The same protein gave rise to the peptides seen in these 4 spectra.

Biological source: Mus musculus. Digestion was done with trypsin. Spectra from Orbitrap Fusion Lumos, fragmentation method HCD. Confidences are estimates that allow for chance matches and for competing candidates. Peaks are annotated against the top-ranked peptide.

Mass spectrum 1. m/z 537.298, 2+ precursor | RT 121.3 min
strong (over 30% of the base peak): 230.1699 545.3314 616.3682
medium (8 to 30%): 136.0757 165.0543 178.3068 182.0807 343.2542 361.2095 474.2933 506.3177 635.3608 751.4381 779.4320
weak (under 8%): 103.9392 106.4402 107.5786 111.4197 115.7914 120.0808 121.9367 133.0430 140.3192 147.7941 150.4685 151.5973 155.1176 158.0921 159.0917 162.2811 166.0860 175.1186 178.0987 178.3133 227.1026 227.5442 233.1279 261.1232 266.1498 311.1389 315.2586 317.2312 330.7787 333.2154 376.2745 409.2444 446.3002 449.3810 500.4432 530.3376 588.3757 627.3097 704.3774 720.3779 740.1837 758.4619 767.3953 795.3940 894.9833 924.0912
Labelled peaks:
136.0757: Imm-Y
182.0807: y1
230.1699: intact tag
333.2154: a1
361.2095: b1
446.3002: a2
474.2933: b2
545.3314: b3
588.3757: a4
616.3682: b4
751.4381: a5
779.4320: b5
Top candidate: [TMT6plex]-MLAAYLY - 0.98

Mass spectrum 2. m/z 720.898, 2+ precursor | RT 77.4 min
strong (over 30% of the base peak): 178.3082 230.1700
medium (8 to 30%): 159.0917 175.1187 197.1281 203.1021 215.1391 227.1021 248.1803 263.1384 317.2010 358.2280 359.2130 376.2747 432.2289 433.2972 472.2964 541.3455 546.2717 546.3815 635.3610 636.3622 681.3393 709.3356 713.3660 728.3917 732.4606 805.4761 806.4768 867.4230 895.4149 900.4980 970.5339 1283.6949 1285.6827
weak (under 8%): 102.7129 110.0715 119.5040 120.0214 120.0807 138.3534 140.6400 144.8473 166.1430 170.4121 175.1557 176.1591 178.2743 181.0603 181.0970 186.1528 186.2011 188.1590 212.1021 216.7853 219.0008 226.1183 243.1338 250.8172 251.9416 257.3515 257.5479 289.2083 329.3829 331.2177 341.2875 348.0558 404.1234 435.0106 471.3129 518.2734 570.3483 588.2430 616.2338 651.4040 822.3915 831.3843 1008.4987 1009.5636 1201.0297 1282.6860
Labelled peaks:
159.0917: Imm-W
230.1700: intact tag
289.2083: a1
317.2010: b1
376.2747: y1
432.2289: b2
433.2972: y2
518.2734: a3
546.2717: b3
546.3815: y3
681.3393: a4
709.3356: b4
732.4606: y4
867.4230: a5
895.4149: b5
1008.4987: b6
1009.5636: y6
Top candidate: [TMT6plex]-SDNYWLGK[TMT6plex] - 0.99

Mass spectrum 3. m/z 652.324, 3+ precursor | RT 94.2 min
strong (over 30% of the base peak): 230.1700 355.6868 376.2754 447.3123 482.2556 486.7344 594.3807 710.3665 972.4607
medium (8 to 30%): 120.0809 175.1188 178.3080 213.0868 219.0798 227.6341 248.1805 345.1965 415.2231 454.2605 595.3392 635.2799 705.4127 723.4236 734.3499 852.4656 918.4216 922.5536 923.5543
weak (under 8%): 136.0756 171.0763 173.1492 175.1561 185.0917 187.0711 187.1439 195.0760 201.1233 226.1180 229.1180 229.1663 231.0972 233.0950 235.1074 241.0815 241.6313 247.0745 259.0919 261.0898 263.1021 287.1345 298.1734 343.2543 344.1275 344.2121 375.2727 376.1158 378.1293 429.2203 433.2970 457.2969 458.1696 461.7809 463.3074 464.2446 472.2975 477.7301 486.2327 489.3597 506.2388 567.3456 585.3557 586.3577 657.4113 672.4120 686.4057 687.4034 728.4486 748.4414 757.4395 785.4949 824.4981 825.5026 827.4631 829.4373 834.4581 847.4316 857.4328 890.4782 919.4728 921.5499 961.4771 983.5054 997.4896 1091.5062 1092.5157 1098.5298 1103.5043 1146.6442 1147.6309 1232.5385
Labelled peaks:
120.0809: Imm-F
201.1233: int. ID-CO
219.0798: int. DM-CO
229.1180: int. ID
230.1700: intact tag
231.0972: int. EE-CO
233.0950: int. ME-CO
235.1074: int. DF-CO
241.0815: int. EE-H2O
241.6313: b2++
247.0745: int. DM
259.0919: int. EE
261.0898: int. ME
263.1021: int. DF
298.1734: b3++
345.1965: b1
355.6868: b4++
376.1158: int. DME
376.2754: y1
378.1293: int. DFD
429.2203: b5++
447.3123: y2
454.2605: a2
464.2446: b2-H2O
477.7301: b6-H2O++
482.2556: b2
486.7344: b6++
567.3456: a3
594.3807: y3
595.3392: b3
705.4127: y4-H2O
710.3665: b4
723.4236: y4
829.4373: a5
834.4581: y5-H2O
852.4656: y5
857.4328: b5
972.4607: b6
983.5054: y6
1098.5298: y7
1103.5043: b7
1232.5385: b8
Top candidate: [TMT6plex]-DHIDFDMEEFAK[TMT6plex] - 0.99

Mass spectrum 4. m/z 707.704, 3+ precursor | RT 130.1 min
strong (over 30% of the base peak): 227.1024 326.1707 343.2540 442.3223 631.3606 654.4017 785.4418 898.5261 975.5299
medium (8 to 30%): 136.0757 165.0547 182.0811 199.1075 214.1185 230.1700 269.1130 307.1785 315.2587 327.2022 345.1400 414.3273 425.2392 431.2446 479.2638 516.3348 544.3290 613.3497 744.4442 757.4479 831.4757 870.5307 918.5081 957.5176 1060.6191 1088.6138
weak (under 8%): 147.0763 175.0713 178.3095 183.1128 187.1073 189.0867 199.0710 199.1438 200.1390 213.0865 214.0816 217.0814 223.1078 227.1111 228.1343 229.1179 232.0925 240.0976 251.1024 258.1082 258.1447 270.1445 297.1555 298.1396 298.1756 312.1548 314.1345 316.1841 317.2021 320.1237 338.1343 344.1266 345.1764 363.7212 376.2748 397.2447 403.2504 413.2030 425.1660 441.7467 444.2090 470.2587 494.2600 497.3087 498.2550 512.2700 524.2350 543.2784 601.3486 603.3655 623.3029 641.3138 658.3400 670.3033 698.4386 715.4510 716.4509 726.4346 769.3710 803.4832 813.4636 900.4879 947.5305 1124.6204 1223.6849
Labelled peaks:
136.0757: Imm-Y
182.0811: y1
230.1700: intact tag
251.1024: y2-H2O
269.1130: y2
312.1548: int. VPD
315.2587: a1
326.1707: int. PEV
338.1343: y3-H2O
343.2540: b1
344.1266: int. PDM
345.1400: int. SEQ
414.3273: a2
425.2392: int. PEVV
442.3223: b2
444.2090: int. VSEQ
512.2700: int. PEVVS
641.3138: int. PEVVSE
654.4017: b4
757.4479: a5
785.4418: b5
870.5307: a6
898.5261: b6
1124.6204: b8
1223.6849: b9
Top candidate: [TMT6plex]-LVPDMIPEVVSEQVSSY - 0.99

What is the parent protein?
Cytosolic non-specific dipeptidase (Cndp2, Q9D1A2).

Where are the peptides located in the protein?
SDNYWLGK (194-201), DHIDFDMEEFAK (278-289), LVPDMIPEVVSEQVSSY (344-360), MLAAYLY (462-468).

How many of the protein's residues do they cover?
Sequence coverage is 9% (44 of 475 residues).